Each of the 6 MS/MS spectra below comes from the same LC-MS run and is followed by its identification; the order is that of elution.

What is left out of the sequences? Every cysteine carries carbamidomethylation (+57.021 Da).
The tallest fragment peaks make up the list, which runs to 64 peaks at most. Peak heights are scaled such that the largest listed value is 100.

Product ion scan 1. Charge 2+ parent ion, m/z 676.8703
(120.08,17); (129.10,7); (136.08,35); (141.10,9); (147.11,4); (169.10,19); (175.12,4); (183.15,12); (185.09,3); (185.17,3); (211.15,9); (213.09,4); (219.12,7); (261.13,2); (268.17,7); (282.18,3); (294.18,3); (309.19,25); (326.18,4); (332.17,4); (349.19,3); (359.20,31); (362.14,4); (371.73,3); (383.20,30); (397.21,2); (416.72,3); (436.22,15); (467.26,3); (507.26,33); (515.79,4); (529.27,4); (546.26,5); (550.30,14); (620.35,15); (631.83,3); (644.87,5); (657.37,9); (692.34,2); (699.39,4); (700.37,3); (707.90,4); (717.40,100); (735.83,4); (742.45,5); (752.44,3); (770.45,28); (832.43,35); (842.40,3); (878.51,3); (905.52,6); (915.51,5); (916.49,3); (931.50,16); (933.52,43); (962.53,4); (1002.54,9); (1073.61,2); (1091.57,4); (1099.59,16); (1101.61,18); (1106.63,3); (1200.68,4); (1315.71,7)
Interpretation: M[Oxidation]VDLLDKEVFK
How sure: strong, 90%
Other possibilities: none found
Mods: oxidation on M1
Intensity explained: 7%
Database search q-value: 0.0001
Peak assignments:
(120.08,17) [Imm-F]; (129.10,7) [y1-H2O+]; (136.08,35) [none]; (141.10,9) [none]; (147.11,4) [y1+]; (169.10,19) [none]; (175.12,4) [none]; (183.15,12) [none]; (185.09,3) [none]; (185.17,3) [none]; (211.15,9) [none]; (213.09,4) [none]; (219.12,7) [a2+]; (261.13,2) [none]; (268.17,7) [none]; (282.18,3) [none]; (294.18,3) [y2+]; (309.19,25) [none]; (326.18,4) [none]; (332.17,4) [none]; (349.19,3) [none]; (359.20,31) [none]; (362.14,4) [b3+]; (371.73,3) [none]; (383.20,30) [none]; (397.21,2) [none]; (416.72,3) [none]; (436.22,15) [none]; (467.26,3) [none]; (507.26,33) [none]; (515.79,4) [none]; (529.27,4) [none]; (546.26,5) [none]; (550.30,14) [none]; (620.35,15) [none]; (631.83,3) [none]; (644.87,5) [precursor-CH4SO++]; (657.37,9) [none]; (692.34,2) [none]; (699.39,4) [none]; (700.37,3) [none]; (707.90,4) [none]; (717.40,100) [none]; (735.83,4) [none]; (742.45,5) [none]; (752.44,3) [none]; (770.45,28) [none]; (832.43,35) [none]; (842.40,3) [none]; (878.51,3) [y7+]; (905.52,6) [none]; (915.51,5) [none]; (916.49,3) [none]; (931.50,16) [none]; (933.52,43) [none]; (962.53,4) [none]; (1002.54,9) [none]; (1073.61,2) [none]; (1091.57,4) [none]; (1099.59,16) [none]; (1101.61,18) [none]; (1106.63,3) [y9+]; (1200.68,4) [none]; (1315.71,7) [none]

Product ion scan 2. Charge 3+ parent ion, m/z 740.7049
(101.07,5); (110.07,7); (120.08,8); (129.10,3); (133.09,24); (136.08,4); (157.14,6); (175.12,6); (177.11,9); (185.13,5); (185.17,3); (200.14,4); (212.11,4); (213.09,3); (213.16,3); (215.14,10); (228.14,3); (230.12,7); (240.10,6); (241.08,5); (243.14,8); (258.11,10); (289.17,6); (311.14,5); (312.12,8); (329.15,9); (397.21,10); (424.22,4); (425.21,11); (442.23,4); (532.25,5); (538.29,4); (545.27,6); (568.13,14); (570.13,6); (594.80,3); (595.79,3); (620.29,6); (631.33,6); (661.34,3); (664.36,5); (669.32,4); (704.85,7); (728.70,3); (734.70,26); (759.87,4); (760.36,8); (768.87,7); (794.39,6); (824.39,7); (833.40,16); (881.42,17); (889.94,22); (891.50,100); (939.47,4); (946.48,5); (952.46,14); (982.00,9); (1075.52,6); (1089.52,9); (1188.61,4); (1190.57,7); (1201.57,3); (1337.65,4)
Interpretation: QEALLEQAFTHASYVNENR
How sure: very strong, 99%
Other possibilities: none found
Mods: none
Intensity explained: 60%
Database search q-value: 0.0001
Peak assignments:
(101.07,5) [a1+]; (110.07,7) [Imm-H]; (120.08,8) [Imm-F]; (129.10,3) [none]; (133.09,24) [none]; (136.08,4) [Imm-Y]; (157.14,6) [internal-AL-CO]; (175.12,6) [y1+]; (177.11,9) [none]; (185.13,5) [internal-AL]; (185.17,3) [none]; (200.14,4) [none]; (212.11,4) [none]; (213.09,3) [none]; (213.16,3) [none]; (215.14,10) [internal-LE-CO]; (228.14,3) [none]; (230.12,7) [a2+]; (240.10,6) [b2-H2O+]; (241.08,5) [b2-NH3+]; (243.14,8) [internal-LE]; (258.11,10) [b2+]; (289.17,6) [y2+]; (311.14,5) [b3-H2O+]; (312.12,8) [b3-NH3+]; (329.15,9) [b3+]; (397.21,10) [none]; (424.22,4) [b4-H2O+]; (425.21,11) [b4-NH3+]; (442.23,4) [b4+]; (532.25,5) [y4+]; (538.29,4) [b5-NH3+]; (545.27,6) [y9++]; (568.13,14) [none]; (570.13,6) [none]; (594.80,3) [none]; (595.79,3) [y10++]; (620.29,6) [none]; (631.33,6) [y5+]; (661.34,3) [b12-H2O++]; (664.36,5) [none]; (669.32,4) [y11++]; (704.85,7) [y12++]; (728.70,3) [none]; (734.70,26) [precursor-H2O+++]; (759.87,4) [y13-H2O++]; (760.36,8) [y13-NH3++]; (768.87,7) [y13++]; (794.39,6) [y6+]; (824.39,7) [y14-H2O++]; (833.40,16) [y14++]; (881.42,17) [y7+]; (889.94,22) [y15++]; (891.50,100) [none]; (939.47,4) [none]; (946.48,5) [y16++]; (952.46,14) [y8+]; (982.00,9) [y17++]; (1075.52,6) [none]; (1089.52,9) [y9+]; (1188.61,4) [none]; (1190.57,7) [y10+]; (1201.57,3) [none]; (1337.65,4) [y11+]

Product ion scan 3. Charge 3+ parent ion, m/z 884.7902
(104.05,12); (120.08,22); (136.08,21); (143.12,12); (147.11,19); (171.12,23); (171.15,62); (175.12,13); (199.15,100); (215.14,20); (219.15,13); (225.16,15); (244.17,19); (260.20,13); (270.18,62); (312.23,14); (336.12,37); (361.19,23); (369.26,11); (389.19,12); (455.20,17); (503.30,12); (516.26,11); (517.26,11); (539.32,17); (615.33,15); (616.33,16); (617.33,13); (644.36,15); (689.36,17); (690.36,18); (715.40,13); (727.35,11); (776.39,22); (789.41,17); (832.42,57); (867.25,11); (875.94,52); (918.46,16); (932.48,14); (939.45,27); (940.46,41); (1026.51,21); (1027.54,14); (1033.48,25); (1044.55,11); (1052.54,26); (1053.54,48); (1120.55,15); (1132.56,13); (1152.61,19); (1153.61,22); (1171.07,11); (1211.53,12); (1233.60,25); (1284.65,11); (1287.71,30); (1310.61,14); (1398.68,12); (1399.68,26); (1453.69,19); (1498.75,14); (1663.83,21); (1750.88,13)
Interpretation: VVITGMGMISPLGYTVDESYHNLR
How sure: very strong, 99%
Other possibilities: none found
Mods: none
Intensity explained: 41%
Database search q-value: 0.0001
Peak assignments:
(104.05,12) [Imm-M]; (120.08,22) [none]; (136.08,21) [Imm-Y]; (143.12,12) [none]; (147.11,19) [none]; (171.12,23) [none]; (171.15,62) [a2+]; (175.12,13) [y1+]; (199.15,100) [b2+]; (215.14,20) [none]; (219.15,13) [none]; (225.16,15) [none]; (244.17,19) [none]; (260.20,13) [none]; (270.18,62) [none]; (312.23,14) [b3+]; (336.12,37) [none]; (361.19,23) [none]; (369.26,11) [none]; (389.19,12) [internal-GMIS]; (455.20,17) [none]; (503.30,12) [none]; (516.26,11) [none]; (517.26,11) [none]; (539.32,17) [y4+]; (615.33,15) [none]; (616.33,16) [none]; (617.33,13) [none]; (644.36,15) [none]; (689.36,17) [none]; (690.36,18) [none]; (715.40,13) [none]; (727.35,11) [y12++]; (776.39,22) [none]; (789.41,17) [b8+]; (832.42,57) [y14++]; (867.25,11) [none]; (875.94,52) [y15++]; (918.46,16) [y7+]; (932.48,14) [y16++]; (939.45,27) [none]; (940.46,41) [none]; (1026.51,21) [y18++]; (1027.54,14) [none]; (1033.48,25) [y8+]; (1044.55,11) [none]; (1052.54,26) [none]; (1053.54,48) [none]; (1120.55,15) [y20++]; (1132.56,13) [y9+]; (1152.61,19) [none]; (1153.61,22) [none]; (1171.07,11) [y21++]; (1211.53,12) [none]; (1233.60,25) [y10+]; (1284.65,11) [none]; (1287.71,30) [none]; (1310.61,14) [none]; (1398.68,12) [none]; (1399.68,26) [none]; (1453.69,19) [y12+]; (1498.75,14) [none]; (1663.83,21) [y14+]; (1750.88,13) [none]
Likely co-fragmented peptide: GLVVDMVIYSGEGADIK/2 at m/z 883.47, with y1+ 147.11, b2+ 171.12, y2+ 260.20, b3+ 270.18, b4+ 369.26, b6+ 615.33, y7+ 689.36, y8+ 776.39, y9+ 939.45, y10+ 1052.54

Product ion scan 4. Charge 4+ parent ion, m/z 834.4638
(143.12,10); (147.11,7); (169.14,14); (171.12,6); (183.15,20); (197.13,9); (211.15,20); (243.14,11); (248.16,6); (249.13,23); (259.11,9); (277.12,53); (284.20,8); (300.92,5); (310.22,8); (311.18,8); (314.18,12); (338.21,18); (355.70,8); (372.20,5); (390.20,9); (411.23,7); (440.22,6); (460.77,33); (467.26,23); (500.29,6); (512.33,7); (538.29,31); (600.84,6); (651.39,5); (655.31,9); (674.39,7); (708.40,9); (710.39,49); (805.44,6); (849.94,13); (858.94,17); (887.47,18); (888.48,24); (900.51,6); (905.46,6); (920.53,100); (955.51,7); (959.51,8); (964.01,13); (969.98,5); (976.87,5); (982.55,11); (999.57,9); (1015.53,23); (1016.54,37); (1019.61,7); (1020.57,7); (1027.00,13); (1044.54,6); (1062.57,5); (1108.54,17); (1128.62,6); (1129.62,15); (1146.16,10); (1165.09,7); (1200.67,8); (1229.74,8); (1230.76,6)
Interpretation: EFLPVNENTPLLSLHEGNTPLVPLPHLSEK
How sure: strong, 90%
Other possibilities: none found
Mods: none
Intensity explained: 41%
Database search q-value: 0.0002
Peak assignments:
(143.12,10) [none]; (147.11,7) [y1+]; (169.14,14) [none]; (171.12,6) [none]; (183.15,20) [none]; (197.13,9) [none]; (211.15,20) [none]; (243.14,11) [none]; (248.16,6) [none]; (249.13,23) [a2+]; (259.11,9) [b2-H2O+]; (277.12,53) [b2+]; (284.20,8) [none]; (300.92,5) [none]; (310.22,8) [internal-LPV]; (311.18,8) [internal-PVN]; (314.18,12) [none]; (338.21,18) [none]; (355.70,8) [y6++]; (372.20,5) [b3-H2O+]; (390.20,9) [none]; (411.23,7) [none]; (440.22,6) [internal-PVNE]; (460.77,33) [y8++]; (467.26,23) [none]; (500.29,6) [none]; (512.33,7) [none]; (538.29,31) [none]; (600.84,6) [none]; (651.39,5) [none]; (655.31,9) [internal-PVNENT]; (674.39,7) [none]; (708.40,9) [none]; (710.39,49) [y6+]; (805.44,6) [none]; (849.94,13) [none]; (858.94,17) [none]; (887.47,18) [none]; (888.48,24) [none]; (900.51,6) [none]; (905.46,6) [none]; (920.53,100) [y8+]; (955.51,7) [none]; (959.51,8) [none]; (964.01,13) [none]; (969.98,5) [none]; (976.87,5) [none]; (982.55,11) [y27+++]; (999.57,9) [none]; (1015.53,23) [none]; (1016.54,37) [none]; (1019.61,7) [y9+]; (1020.57,7) [none]; (1027.00,13) [none]; (1044.54,6) [b19-H2O++]; (1062.57,5) [none]; (1108.54,17) [none]; (1128.62,6) [none]; (1129.62,15) [none]; (1146.16,10) [y21++]; (1165.09,7) [none]; (1200.67,8) [none]; (1229.74,8) [y11+]; (1230.76,6) [none]

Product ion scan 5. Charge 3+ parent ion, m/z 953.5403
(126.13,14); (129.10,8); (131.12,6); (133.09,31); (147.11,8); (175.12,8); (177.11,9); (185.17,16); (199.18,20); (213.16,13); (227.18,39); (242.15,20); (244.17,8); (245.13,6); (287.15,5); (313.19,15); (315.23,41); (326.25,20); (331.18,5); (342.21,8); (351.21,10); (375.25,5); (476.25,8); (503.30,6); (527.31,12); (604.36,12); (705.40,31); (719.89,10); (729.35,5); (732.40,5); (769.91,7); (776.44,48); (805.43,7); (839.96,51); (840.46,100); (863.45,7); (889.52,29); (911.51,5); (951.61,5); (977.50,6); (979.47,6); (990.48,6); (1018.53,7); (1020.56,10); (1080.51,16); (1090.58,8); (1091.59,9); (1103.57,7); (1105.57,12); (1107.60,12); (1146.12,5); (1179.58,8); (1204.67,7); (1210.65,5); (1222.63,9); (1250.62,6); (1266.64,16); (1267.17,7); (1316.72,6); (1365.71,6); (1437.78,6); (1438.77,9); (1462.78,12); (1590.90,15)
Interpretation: LLVLENGVIIKDESLDSMLATTQTVR
How sure: strong, 90%
Other possibilities: none found
Mods: none
Intensity explained: 34%
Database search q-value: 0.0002
Peak assignments:
(126.13,14) [none]; (129.10,8) [none]; (131.12,6) [none]; (133.09,31) [none]; (147.11,8) [none]; (175.12,8) [y1+]; (177.11,9) [none]; (185.17,16) [none]; (199.18,20) [a2+]; (213.16,13) [none]; (227.18,39) [b2+]; (242.15,20) [none]; (244.17,8) [none]; (245.13,6) [none]; (287.15,5) [none]; (313.19,15) [none]; (315.23,41) [none]; (326.25,20) [b3+]; (331.18,5) [none]; (342.21,8) [internal-VLE]; (351.21,10) [none]; (375.25,5) [none]; (476.25,8) [none]; (503.30,6) [y4+]; (527.31,12) [none]; (604.36,12) [y5+]; (705.40,31) [y6+]; (719.89,10) [none]; (729.35,5) [none]; (732.40,5) [none]; (769.91,7) [none]; (776.44,48) [y7+]; (805.43,7) [none]; (839.96,51) [none]; (840.46,100) [none]; (863.45,7) [none]; (889.52,29) [y8+]; (911.51,5) [b17-NH3++]; (951.61,5) [b9+]; (977.50,6) [none]; (979.47,6) [none]; (990.48,6) [none]; (1018.53,7) [none]; (1020.56,10) [y9+]; (1080.51,16) [none]; (1090.58,8) [y10-NH3+]; (1091.59,9) [y10-NH3+ iso1]; (1103.57,7) [none]; (1105.57,12) [none]; (1107.60,12) [y10+]; (1146.12,5) [y21++]; (1179.58,8) [none]; (1204.67,7) [none]; (1210.65,5) [y22++]; (1222.63,9) [y11+]; (1250.62,6) [none]; (1266.64,16) [none]; (1267.17,7) [none]; (1316.72,6) [y24++]; (1365.71,6) [none]; (1437.78,6) [none]; (1438.77,9) [none]; (1462.78,12) [none]; (1590.90,15) [none]
Likely co-fragmented peptide: TLEEGQAVTFEVEDGQR/2 at m/z 954.47, with b7+ 729.35, y9+ 1080.51, y10+ 1179.58, y11+ 1250.62

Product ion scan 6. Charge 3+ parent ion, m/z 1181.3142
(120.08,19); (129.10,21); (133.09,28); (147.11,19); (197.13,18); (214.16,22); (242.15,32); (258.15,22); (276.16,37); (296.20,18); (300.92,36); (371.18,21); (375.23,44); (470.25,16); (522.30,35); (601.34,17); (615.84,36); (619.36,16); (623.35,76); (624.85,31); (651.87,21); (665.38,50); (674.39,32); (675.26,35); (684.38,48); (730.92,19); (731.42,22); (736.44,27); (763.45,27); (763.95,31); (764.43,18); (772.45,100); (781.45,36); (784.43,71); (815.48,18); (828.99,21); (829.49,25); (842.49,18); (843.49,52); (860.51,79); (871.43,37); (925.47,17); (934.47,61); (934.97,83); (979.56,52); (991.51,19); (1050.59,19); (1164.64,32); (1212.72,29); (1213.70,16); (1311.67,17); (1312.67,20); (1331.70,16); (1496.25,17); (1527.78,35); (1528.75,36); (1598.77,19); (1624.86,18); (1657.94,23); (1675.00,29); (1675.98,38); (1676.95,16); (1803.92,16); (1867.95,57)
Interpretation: QLPIHSALPFGSVLTLPATASEM[Oxidation]NAGSVITFVEK
How sure: strong, 90%
Other possibilities: none found
Mods: oxidation on M23
Intensity explained: 66%
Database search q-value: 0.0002
Peak assignments:
(120.08,19) [Imm-F]; (129.10,21) [y1-H2O+]; (133.09,28) [none]; (147.11,19) [y1+]; (197.13,18) [none]; (214.16,22) [a2+]; (242.15,32) [b2+]; (258.15,22) [y2-H2O+]; (276.16,37) [y2+]; (296.20,18) [none]; (300.92,36) [none]; (371.18,21) [none]; (375.23,44) [y3+]; (470.25,16) [none]; (522.30,35) [y4+]; (601.34,17) [internal-PFGSVL]; (615.84,36) [b12-H2O++]; (619.36,16) [internal-PIHSAL]; (623.35,76) [y5+]; (624.85,31) [b12++]; (651.87,21) [none]; (665.38,50) [b13-H2O++]; (674.39,32) [b13++]; (675.26,35) [none]; (684.38,48) [none]; (730.92,19) [b14++]; (731.42,22) [b14++ iso1]; (736.44,27) [y6+]; (763.45,27) [none]; (763.95,31) [none]; (764.43,18) [none]; (772.45,100) [b15-H2O++]; (781.45,36) [b15++]; (784.43,71) [none]; (815.48,18) [none]; (828.99,21) [b16-H2O++]; (829.49,25) [b16-NH3++]; (842.49,18) [b8-H2O+]; (843.49,52) [b8-NH3+]; (860.51,79) [b8+]; (871.43,37) [none]; (925.47,17) [y18-H2O++]; (934.47,61) [y18++]; (934.97,83) [y18++ iso1]; (979.56,52) [y9+]; (991.51,19) [none]; (1050.59,19) [y10+]; (1164.64,32) [y11+]; (1212.72,29) [none]; (1213.70,16) [none]; (1311.67,17) [y12+]; (1312.67,20) [none]; (1331.70,16) [none]; (1496.25,17) [none]; (1527.78,35) [y14+]; (1528.75,36) [none]; (1598.77,19) [none]; (1624.86,18) [none]; (1657.94,23) [b16-NH3+]; (1675.00,29) [b16+]; (1675.98,38) [none]; (1676.95,16) [none]; (1803.92,16) [none]; (1867.95,57) [y18+]

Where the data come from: Experimental condition: material: bacterial cells; medium: meat simulation medium; time: exponential growth phase. Enzyme: trypsin. Precursors were fragmented using HCD; instrument: Q Exactive HF-X.